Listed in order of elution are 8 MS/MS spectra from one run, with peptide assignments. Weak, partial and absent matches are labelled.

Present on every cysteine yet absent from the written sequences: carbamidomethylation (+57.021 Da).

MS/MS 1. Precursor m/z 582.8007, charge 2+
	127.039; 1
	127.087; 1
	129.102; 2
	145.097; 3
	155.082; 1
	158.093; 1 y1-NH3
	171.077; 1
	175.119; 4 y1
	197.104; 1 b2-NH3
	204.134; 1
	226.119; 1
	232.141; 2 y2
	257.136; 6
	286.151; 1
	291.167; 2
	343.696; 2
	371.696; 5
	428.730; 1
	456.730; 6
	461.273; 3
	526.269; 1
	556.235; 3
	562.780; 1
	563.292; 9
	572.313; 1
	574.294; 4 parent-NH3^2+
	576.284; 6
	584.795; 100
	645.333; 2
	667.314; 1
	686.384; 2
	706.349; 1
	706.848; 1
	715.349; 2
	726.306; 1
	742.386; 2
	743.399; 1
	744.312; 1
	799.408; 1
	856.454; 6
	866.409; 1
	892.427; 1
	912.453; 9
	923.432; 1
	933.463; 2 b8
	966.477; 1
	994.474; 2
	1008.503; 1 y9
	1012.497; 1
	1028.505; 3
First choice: RGAP(ox)P(ox)RHEGR
Est. probability: 0.30
Not ruled out: ERRGSFEAGR 0.05
The evidence is split between these peptides.

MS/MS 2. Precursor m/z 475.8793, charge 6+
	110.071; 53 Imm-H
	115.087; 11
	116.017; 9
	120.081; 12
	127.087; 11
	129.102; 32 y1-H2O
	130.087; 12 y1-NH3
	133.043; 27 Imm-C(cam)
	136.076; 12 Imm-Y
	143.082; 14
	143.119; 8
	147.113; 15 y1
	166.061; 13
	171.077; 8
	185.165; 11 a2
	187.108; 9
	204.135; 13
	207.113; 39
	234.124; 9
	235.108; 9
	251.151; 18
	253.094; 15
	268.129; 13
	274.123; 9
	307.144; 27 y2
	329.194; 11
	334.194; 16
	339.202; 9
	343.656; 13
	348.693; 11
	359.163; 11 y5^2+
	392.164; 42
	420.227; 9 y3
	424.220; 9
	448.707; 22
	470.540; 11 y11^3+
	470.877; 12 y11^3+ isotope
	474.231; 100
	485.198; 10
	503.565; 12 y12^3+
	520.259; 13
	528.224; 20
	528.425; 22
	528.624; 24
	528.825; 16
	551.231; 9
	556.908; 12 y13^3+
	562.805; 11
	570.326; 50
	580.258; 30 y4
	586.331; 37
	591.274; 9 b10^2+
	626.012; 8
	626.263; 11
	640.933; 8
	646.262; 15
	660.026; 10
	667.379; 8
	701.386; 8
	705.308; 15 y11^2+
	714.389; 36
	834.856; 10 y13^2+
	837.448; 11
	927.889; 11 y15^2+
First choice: VIHDVCRN(deam)GECVNDRGSYHCICK with an M+1 precursor
Est. probability: 0.90
Molecular formula: C114H181N39O39S4
Calculated mass: 2848.2262 Da
Matched intensity: 30%

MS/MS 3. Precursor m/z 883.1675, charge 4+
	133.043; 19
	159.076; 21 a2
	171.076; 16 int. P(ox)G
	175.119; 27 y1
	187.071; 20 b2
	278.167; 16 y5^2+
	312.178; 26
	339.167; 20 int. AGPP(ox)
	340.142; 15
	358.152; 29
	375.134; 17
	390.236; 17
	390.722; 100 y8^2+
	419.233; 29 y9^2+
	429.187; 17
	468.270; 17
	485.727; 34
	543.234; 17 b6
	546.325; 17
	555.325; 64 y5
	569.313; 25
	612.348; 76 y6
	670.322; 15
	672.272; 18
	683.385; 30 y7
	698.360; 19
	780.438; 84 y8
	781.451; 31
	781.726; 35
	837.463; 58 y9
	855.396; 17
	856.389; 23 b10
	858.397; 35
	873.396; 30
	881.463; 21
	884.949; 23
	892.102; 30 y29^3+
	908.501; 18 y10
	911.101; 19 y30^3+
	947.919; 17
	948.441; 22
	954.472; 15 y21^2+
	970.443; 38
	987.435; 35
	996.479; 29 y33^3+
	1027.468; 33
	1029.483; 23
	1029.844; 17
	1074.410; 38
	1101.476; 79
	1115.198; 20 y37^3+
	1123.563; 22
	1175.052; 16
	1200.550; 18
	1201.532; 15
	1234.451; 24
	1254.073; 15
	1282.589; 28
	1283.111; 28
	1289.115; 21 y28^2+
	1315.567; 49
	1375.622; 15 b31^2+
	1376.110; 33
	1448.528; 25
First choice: GEP(ox)GSVGAQGPP(ox)GPSGEEGKRGSP(ox)GEAGSAGPAGPP(ox)GLR
Est. probability: 0.30

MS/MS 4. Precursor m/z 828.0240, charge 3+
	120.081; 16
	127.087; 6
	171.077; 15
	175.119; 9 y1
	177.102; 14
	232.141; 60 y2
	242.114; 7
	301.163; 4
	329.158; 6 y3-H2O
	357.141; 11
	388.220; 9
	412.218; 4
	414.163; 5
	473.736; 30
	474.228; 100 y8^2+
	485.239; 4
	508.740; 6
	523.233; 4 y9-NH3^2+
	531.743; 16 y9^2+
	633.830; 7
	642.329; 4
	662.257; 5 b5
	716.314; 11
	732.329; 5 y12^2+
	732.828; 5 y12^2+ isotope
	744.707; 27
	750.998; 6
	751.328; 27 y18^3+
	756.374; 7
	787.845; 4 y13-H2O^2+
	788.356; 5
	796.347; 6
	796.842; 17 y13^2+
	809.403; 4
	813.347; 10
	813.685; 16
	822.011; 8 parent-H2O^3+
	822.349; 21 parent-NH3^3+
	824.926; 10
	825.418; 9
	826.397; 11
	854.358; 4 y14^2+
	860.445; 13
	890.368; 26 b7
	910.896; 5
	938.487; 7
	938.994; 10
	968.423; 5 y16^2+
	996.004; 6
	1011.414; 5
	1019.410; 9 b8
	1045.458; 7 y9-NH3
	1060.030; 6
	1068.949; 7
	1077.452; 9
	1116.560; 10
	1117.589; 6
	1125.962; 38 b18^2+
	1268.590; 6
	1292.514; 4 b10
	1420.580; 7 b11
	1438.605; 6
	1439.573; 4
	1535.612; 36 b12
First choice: TECRDIDECLQN(deam)GRICNN(deam)GR
Est. probability: 0.98
Molecular formula: C94H156N34O39S3
Calculated mass: 2481.0431 Da
Error: +2.8 ppm
Matched intensity: 54%

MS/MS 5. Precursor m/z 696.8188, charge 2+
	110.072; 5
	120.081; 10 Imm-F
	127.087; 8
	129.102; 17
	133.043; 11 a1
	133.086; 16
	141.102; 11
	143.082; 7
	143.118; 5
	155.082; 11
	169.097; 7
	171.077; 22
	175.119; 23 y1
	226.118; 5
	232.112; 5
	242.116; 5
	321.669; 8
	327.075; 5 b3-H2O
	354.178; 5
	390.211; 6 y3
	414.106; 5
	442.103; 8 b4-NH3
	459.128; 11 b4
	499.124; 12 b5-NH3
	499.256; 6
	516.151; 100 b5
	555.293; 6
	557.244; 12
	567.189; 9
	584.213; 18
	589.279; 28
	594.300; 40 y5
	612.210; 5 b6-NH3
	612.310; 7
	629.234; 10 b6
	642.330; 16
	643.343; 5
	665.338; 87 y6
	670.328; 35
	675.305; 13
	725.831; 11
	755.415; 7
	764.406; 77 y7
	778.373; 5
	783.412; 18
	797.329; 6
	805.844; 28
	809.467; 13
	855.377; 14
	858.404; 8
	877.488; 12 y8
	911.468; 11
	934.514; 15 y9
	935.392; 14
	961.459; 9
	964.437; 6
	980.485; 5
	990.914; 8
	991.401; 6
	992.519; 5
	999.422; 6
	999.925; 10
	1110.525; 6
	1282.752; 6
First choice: CSN(-nh3)NGLVAGFQSR
Est. probability: 0.70
Not ruled out: CSNN(-nh3)GLVAGFQSR 0.05
These differ only in where the modification sits.

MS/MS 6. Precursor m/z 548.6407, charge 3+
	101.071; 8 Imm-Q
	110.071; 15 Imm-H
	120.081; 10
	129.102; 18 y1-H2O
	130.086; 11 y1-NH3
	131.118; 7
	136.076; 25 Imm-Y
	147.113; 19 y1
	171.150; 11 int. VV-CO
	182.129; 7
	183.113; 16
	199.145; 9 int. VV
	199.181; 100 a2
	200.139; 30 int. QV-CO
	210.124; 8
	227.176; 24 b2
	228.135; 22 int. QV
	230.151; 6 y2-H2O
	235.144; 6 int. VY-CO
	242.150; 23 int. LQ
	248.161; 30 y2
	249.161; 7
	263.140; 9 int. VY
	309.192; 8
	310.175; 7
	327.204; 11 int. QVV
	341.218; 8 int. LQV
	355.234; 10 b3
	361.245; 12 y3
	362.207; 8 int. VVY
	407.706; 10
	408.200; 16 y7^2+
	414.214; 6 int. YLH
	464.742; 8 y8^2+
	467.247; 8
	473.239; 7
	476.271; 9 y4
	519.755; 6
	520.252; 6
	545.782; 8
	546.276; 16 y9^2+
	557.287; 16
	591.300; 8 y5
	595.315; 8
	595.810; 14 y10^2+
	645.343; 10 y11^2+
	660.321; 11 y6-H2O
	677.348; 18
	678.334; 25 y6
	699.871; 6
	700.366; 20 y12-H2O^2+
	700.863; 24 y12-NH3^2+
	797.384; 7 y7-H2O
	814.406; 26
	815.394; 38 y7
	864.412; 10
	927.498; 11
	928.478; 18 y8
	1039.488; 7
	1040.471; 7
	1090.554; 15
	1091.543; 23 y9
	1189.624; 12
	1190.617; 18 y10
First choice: LLQVVYLHSN(deam)N(deam)ITK
Est. probability: 0.99
Molecular formula: C75H122N18O23
Calculated mass: 1642.8930 Da
Error: +4.4 ppm
Matched intensity: 73%

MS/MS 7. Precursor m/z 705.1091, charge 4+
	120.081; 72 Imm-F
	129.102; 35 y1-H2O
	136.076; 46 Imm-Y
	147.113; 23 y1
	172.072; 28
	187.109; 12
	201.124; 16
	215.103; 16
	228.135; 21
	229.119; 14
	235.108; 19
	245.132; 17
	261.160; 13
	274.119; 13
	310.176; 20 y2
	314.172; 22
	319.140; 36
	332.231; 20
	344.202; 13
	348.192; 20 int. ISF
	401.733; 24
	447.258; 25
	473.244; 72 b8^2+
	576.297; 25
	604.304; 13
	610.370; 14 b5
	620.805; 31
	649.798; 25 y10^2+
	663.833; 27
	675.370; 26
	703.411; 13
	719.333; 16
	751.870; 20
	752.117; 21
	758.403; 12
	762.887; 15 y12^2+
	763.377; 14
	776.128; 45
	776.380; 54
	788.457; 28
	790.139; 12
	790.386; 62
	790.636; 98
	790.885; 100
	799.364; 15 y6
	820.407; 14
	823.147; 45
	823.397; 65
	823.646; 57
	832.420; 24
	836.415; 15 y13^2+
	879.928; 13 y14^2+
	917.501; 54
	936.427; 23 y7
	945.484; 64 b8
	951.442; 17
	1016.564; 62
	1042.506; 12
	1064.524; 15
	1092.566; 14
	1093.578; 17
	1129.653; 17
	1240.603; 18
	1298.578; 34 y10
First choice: RKPVEGYDISFLITNFHTEQMYK with an M+1 precursor
Est. probability: 0.85
Molecular formula: C129H194N32O37S
Calculated mass: 2815.4003 Da
Matched intensity: 27%

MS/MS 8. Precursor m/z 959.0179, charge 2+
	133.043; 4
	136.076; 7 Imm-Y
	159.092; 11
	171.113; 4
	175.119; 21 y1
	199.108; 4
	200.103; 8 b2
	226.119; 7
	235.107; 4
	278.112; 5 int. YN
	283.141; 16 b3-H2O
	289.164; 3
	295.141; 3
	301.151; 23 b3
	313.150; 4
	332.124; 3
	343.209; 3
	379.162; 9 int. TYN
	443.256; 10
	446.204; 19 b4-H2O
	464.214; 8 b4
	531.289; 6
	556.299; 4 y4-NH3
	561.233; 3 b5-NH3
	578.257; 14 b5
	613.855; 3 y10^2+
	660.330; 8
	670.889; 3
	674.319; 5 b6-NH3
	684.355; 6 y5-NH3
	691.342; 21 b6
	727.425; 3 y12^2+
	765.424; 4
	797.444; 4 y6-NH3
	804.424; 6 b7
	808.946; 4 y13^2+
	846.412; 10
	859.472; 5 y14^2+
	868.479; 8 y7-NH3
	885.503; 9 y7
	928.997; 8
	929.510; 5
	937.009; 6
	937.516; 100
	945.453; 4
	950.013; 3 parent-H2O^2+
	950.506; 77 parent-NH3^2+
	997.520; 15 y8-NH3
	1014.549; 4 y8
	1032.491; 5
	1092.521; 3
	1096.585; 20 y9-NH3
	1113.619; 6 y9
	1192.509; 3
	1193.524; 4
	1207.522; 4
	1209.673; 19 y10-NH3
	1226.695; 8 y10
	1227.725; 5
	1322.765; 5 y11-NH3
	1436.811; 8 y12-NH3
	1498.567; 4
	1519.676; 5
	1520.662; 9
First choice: (carb)-GVTYNIIVEALQNQRR
Est. probability: 0.85
Molecular formula: C82H137N27O26
Calculated mass: 1916.0228 Da
Error: -0.8 ppm
Matched intensity: 60%

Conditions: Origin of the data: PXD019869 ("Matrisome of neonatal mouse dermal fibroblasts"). This one is from Mus musculus. The study compares the protein composition of extracellular matrices deposited in vitro by neonatal mouse dermal fibroblasts from wild-type, Spag17 heterozygous and Spag17 knockout mice. Cell-derived matrices were decellularized and analysed by label-free LC-MS/MS proteomics. The digesting enzyme was trypsin. Analysis was carried out on LTQ Orbitrap Velos.